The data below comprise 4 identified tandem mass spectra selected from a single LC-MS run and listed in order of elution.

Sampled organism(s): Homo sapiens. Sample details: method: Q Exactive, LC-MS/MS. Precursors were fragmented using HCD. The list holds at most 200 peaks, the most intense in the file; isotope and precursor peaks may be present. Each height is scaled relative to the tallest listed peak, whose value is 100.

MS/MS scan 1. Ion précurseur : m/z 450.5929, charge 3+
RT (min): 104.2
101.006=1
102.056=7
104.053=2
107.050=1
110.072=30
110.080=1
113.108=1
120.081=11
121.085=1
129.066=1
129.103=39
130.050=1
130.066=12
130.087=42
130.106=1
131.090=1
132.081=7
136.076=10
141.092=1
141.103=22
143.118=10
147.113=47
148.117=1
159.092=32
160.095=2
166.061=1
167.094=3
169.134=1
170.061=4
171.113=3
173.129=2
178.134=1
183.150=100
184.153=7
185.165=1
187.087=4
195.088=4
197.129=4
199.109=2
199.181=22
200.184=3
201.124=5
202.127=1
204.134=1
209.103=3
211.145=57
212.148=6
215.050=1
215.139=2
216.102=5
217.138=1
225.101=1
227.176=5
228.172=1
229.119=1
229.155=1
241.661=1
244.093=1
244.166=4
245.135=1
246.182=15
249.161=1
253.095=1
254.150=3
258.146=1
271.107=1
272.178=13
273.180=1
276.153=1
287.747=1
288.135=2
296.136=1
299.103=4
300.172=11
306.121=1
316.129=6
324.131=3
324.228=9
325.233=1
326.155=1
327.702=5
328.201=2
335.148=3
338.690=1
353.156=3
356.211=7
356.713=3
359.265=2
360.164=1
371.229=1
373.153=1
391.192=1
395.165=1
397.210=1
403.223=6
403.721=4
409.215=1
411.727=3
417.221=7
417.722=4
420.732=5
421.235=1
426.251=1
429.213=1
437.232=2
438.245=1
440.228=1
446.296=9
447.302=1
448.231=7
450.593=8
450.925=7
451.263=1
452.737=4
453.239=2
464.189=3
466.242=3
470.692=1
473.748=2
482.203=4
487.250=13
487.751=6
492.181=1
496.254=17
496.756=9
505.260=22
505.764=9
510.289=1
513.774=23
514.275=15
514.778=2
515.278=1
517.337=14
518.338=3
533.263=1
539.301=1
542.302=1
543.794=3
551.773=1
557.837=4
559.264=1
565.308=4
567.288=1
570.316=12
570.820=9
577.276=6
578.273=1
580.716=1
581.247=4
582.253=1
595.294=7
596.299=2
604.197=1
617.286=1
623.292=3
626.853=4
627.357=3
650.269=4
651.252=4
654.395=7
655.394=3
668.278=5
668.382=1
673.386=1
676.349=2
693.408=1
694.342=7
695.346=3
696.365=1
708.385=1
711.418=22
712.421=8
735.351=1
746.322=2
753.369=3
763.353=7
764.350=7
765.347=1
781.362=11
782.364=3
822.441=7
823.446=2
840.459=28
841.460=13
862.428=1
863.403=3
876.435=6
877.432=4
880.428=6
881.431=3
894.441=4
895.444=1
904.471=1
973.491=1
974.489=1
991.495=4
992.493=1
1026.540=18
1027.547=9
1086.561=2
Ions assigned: y1 = 147.113, y2 = 246.182, y3 = 359.265, y4 = 446.296, y5 = 517.337, y6 = 654.395, y6^2+ = 327.702, y7 = 711.418, y7^2+ = 356.211, y8 = 840.459, y8^2+ = 420.732, y9 = 1026.540, y9^2+ = 513.774, y10^2+ = 570.316, y11^2+ = 626.853, b2 = 211.145, b3 = 324.228, b6 = 696.365, b7^2+ = 417.221, b8 = 904.471, b8^2+ = 452.737, b9 = 991.495, b9^2+ = 496.254, y1-18 = 129.103, y1-17 = 130.087, y2-18 = 228.172, y2-17 = 229.155, y4-17^2+ = 215.139, y7-18 = 693.408, y8-18 = 822.441, y8-18^2+ = 411.727, y9-17^2+ = 505.260, b9-18 = 973.491, b9-18^2+ = 487.250, b10-18^2+ = 543.794, a2 = 183.150, a6 = 668.382, prec^3+ = 450.593, int. GH-28 = 167.094, int. SI-28 = 173.129, int. GH = 195.088, int. LI-28 = 199.181, int. SI = 201.124, int. HA = 209.103, int. LI = 227.176, int. IW-28 = 272.178, int. WE-28 = 288.135, int. HAS = 296.136, int. IW = 300.172, int. EGH-18 = 306.121, int. WE = 316.129, int. EGH = 324.131, int. GHAS = 353.156, int. ASIV = 371.229, int. WEG = 373.153, int. EGHA = 395.165, int. IWE = 429.213, int. LIWE = 542.302, Imm-E = 102.056, Imm-H = 110.072, Imm-W = 159.092, y1-17 isotope = 131.090, y1 isotope = 148.117, Imm-W isotope = 160.095, a2 isotope = 184.153, int. LI-28 isotope = 200.184, int. SI isotope = 202.127, b2 isotope = 212.148, int. IW-28 isotope = 273.180, b3 isotope = 325.233, y6^2+ isotope = 328.201, y7^2+ isotope = 356.713, b7^2+ isotope = 417.722, y8^2+ isotope = 421.235, y4 isotope = 447.302, prec^3+ isotope = 450.925, prec^3+ 2nd isotope = 451.263, b8^2+ isotope = 453.239, b9-18^2+ isotope = 487.751, b9^2+ isotope = 496.756, y9-17^2+ isotope = 505.764, y9^2+ isotope = 514.275, y9^2+ 2nd isotope = 514.778, y9^2+ 3rd isotope = 515.278, y5 isotope = 518.338, y10^2+ isotope = 570.820, y11^2+ isotope = 627.357, y6 isotope = 655.394, y7 isotope = 712.421, y8-18 isotope = 823.446, y8 isotope = 841.460, b9-18 isotope = 974.489, b9 isotope = 992.493, y9 isotope = 1027.547
First choice: PLIWEGHASIVK - 99%
Precursor error: +4.8 ppm; Backbone bonds with an ion: 11 of 11; From protein: L-serine dehydratase/L-threonine deaminase (SDS, P20132); Organism: Homo sapiens

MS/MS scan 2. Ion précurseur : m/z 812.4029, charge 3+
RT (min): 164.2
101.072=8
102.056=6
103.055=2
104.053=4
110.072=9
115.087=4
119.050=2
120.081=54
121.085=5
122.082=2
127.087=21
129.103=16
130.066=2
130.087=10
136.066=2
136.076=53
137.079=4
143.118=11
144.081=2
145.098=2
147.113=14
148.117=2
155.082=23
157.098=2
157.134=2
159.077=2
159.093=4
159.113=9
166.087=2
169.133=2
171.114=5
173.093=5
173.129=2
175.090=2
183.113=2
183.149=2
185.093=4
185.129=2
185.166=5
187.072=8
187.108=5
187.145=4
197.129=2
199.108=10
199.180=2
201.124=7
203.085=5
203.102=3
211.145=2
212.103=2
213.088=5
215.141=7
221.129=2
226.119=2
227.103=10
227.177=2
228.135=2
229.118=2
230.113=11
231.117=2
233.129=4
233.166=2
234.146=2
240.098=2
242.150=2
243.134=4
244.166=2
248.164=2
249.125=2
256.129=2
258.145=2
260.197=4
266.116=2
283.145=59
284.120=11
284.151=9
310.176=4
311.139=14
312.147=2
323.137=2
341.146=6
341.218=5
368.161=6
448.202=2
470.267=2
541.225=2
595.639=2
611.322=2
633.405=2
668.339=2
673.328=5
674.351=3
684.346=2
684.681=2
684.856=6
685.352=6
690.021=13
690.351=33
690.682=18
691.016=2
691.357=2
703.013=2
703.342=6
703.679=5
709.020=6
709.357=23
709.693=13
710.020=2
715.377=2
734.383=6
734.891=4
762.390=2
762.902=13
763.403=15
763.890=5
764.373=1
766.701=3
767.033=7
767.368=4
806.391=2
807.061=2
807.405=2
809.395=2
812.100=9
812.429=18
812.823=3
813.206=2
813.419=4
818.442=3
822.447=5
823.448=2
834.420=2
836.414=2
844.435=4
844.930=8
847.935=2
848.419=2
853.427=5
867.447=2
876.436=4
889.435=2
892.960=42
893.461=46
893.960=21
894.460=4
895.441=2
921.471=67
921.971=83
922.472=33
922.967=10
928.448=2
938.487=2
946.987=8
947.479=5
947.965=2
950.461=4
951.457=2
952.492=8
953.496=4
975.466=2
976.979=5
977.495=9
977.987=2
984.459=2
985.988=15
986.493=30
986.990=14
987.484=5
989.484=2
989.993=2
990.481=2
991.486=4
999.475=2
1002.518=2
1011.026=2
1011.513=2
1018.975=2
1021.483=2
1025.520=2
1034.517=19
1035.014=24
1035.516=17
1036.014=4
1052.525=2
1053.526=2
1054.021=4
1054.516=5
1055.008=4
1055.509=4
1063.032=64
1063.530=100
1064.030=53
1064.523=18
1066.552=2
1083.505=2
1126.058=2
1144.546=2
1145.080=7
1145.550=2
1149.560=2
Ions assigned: y1 = 166.087, y8 = 822.447, y12^2+ = 611.322, y13^2+ = 684.856, y14^2+ = 734.383, y15^2+ = 762.902, y16^2+ = 844.435, y17^2+ = 892.960, y18^2+ = 921.471, y19^2+ = 985.988, y20^2+ = 1034.517, y21^2+ = 1063.032, y21^3+ = 709.020, b2 = 311.139, b3 = 368.161, y2-18 = 249.125, y19-18^2+ = 976.979, y20-18^2+ = 1025.520, y21-18^2+ = 1054.021, b19-17^2+ = 984.459, a2 = 283.145, prec-18^3+ = 806.391, int. GLA = 242.150, int. GPEG = 341.146, Imm-E = 102.056, Imm-F = 120.081, Imm-Y = 136.076, Imm-F isotope = 121.085, Imm-Y isotope = 137.079, a2 isotope = 284.151, y13^2+ isotope = 685.352, y15^2+ isotope = 763.403, y8 isotope = 823.448, y17^2+ isotope = 893.461, y17^2+ 2nd isotope = 893.960, y17^2+ 3rd isotope = 894.460, y18^2+ isotope = 921.971, y18^2+ 2nd isotope = 922.472, y18^2+ 3rd isotope = 922.967, y19^2+ isotope = 986.493, y19^2+ 2nd isotope = 986.990, y19^2+ 3rd isotope = 987.484, y20^2+ isotope = 1035.014, y20^2+ 2nd isotope = 1035.516, y20^2+ 3rd isotope = 1036.014, y21-18^2+ isotope = 1054.516, y21^2+ isotope = 1063.530, y21^2+ 2nd isotope = 1064.030, y21^2+ 3rd isotope = 1064.523
First choice: FYGPEGPYGVFAGRDASRGLATF - 99%
Precursor error: +6.7 ppm; Backbone bonds with an ion: 12 of 22; From protein: Membrane-associated progesterone receptor component 1 (PGRMC1, O00264); Organism: Homo sapiens

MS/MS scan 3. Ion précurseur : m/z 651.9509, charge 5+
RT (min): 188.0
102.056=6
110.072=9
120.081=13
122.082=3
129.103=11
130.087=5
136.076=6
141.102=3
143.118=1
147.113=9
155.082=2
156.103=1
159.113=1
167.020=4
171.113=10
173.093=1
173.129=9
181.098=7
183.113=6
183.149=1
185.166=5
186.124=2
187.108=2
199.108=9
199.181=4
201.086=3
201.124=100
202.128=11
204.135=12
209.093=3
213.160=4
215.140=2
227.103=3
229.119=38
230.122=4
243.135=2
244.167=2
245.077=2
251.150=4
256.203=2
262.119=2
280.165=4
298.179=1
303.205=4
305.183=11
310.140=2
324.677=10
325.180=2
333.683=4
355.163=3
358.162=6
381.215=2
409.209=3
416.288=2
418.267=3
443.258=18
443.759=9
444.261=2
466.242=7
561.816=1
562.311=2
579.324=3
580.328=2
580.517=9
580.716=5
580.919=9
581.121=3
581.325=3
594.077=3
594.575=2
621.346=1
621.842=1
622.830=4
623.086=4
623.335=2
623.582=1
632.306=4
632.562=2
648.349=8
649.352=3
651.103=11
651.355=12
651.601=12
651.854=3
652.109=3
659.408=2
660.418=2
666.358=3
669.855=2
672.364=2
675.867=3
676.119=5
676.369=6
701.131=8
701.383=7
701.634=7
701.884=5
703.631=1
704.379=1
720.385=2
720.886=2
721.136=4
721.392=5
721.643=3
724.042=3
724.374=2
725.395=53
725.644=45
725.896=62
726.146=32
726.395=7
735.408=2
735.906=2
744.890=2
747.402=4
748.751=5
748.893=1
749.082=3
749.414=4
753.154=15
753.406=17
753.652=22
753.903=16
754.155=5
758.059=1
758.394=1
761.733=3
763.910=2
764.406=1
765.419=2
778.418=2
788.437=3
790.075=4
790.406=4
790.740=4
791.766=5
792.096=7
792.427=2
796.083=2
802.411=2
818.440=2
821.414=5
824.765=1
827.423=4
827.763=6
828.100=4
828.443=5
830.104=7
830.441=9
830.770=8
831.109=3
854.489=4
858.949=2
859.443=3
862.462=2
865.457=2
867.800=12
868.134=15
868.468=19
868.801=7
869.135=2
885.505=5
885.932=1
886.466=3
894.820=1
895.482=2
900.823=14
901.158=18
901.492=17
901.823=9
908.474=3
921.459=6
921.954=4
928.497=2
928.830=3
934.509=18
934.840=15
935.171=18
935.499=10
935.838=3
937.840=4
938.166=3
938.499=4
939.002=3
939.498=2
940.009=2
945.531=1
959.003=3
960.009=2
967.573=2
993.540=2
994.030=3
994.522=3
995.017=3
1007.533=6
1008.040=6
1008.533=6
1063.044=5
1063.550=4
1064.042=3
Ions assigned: y1 = 147.113, y2 = 204.135, y3 = 305.183, y4 = 418.267, y6 = 659.408, y8 = 885.505, y8^2+ = 443.258, y19^3+ = 748.751, y20^3+ = 791.766, y21^3+ = 830.104, y22^3+ = 867.800, y23^3+ = 900.823, y24^3+ = 934.509, y25^5+ = 580.517, b2 = 229.119, b3 = 358.162, y1-18 = 129.103, y1-17 = 130.087, y2-18 = 186.124, y2-17 = 187.108, a2 = 201.124, prec-18^5+ = 648.349, int. PTV-18 = 280.165, int. PTV = 298.179, int. PEQ = 355.163, Imm-E = 102.056, Imm-H = 110.072, Imm-F = 120.081, Imm-Y = 136.076, a2 isotope = 202.128, b2 isotope = 230.122, y8^2+ isotope = 443.759, y8^2+ 2nd isotope = 444.261, y25^5+ isotope = 580.716, y25^5+ 2nd isotope = 580.919, y25^5+ 3rd isotope = 581.121, y19^3+ isotope = 749.082, y19^3+ 2nd isotope = 749.414, y20^3+ isotope = 792.096, y20^3+ 2nd isotope = 792.427, y21^3+ isotope = 830.441, y21^3+ 2nd isotope = 830.770, y21^3+ 3rd isotope = 831.109, y22^3+ isotope = 868.134, y22^3+ 2nd isotope = 868.468, y22^3+ 3rd isotope = 868.801, y23^3+ isotope = 901.158, y23^3+ 2nd isotope = 901.492, y23^3+ 3rd isotope = 901.823, y24^3+ isotope = 934.840, y24^3+ 2nd isotope = 935.171, y24^3+ 3rd isotope = 935.499
First choice: DLEPTVIDEVRTGTYRQLFHPEQLITGK - 99%
Precursor error: +7.5 ppm; Backbone bonds with an ion: 14 of 27

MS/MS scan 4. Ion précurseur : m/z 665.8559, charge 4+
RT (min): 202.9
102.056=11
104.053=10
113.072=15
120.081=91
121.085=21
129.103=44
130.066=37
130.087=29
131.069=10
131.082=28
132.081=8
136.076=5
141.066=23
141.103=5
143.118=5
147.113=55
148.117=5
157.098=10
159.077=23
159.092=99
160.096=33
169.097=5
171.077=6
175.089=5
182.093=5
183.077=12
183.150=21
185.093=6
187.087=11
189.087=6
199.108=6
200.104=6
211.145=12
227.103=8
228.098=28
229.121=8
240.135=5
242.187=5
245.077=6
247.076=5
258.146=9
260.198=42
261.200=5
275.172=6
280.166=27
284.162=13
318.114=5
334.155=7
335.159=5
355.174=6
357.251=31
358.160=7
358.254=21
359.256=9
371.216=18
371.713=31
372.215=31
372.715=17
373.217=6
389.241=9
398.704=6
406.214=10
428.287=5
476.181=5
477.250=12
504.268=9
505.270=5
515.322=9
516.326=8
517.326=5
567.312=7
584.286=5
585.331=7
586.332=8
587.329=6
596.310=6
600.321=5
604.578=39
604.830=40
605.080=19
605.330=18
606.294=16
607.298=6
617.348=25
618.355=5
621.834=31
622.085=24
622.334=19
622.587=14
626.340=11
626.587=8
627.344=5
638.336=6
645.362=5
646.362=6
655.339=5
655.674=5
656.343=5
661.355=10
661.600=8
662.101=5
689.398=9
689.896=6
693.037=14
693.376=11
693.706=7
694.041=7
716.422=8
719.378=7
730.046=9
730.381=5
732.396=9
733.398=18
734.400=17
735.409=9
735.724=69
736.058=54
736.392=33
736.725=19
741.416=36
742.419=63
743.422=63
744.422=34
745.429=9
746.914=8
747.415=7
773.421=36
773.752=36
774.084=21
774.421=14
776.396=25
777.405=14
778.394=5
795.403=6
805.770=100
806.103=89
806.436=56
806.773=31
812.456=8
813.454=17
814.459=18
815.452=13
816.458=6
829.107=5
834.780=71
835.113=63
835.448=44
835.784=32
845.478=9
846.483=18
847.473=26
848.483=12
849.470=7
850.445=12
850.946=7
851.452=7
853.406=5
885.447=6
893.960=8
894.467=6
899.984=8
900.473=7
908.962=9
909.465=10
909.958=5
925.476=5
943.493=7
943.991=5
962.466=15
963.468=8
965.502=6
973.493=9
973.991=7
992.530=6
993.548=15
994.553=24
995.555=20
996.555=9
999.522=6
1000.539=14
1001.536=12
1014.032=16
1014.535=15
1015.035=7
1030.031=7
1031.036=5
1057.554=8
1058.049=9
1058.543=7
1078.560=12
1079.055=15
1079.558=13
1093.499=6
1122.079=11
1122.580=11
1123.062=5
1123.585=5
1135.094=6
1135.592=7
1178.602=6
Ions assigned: y1 = 147.113, y2 = 260.198, y3 = 389.241, y4 = 504.268, y5 = 617.348, y6 = 716.422, y12^2+ = 689.398, y17^3+ = 655.339, y18^3+ = 693.037, y19^3+ = 735.724, y20^3+ = 773.421, y21^3+ = 805.770, y21^4+ = 604.578, y22^3+ = 834.780, y22^4+ = 626.340, b2 = 159.077, b16^2+ = 893.960, b16^3+ = 596.310, y1-18 = 129.103, y1-17 = 130.087, y2-18 = 242.187, y3-17 = 372.215, y5-17 = 600.321, b2-18 = 141.066, b3-18 = 228.098, b16-17^2+ = 885.447, a2 = 131.082, prec-18^4+ = 661.355, prec-17^4+ = 661.600, int. SAV-18 = 240.135, int. SAV = 258.146, int. LDE = 358.160, int. PLQID = 567.312, Imm-E = 102.056, Imm-F = 120.081, Imm-F isotope = 121.085, y1 isotope = 148.117, y2 isotope = 261.200, y3-17 isotope = 373.217, y4 isotope = 505.270, y21^4+ isotope = 604.830, y21^4+ 2nd isotope = 605.080, y21^4+ 3rd isotope = 605.330, y5 isotope = 618.355, y22^4+ isotope = 626.587, y17^3+ isotope = 655.674, y12^2+ isotope = 689.896, y18^3+ isotope = 693.376, y18^3+ 2nd isotope = 693.706, y18^3+ 3rd isotope = 694.041, y19^3+ isotope = 736.058, y19^3+ 2nd isotope = 736.392, y19^3+ 3rd isotope = 736.725, y20^3+ isotope = 773.752, y20^3+ 2nd isotope = 774.084, y20^3+ 3rd isotope = 774.421, y21^3+ isotope = 806.103, y21^3+ 2nd isotope = 806.436, y21^3+ 3rd isotope = 806.773, y22^3+ isotope = 835.113, y22^3+ 2nd isotope = 835.448, y22^3+ 3rd isotope = 835.784, b16^2+ isotope = 894.467
First choice: GTSPLQIDRAEDRSIFSAVLDELK - 99%
Precursor error: +4.8 ppm; Backbone bonds with an ion: 14 of 23; From protein: Carbamoyl-phosphate synthase [ammonia], mitochondrial (CPS1, P31327); Organism: Homo sapiens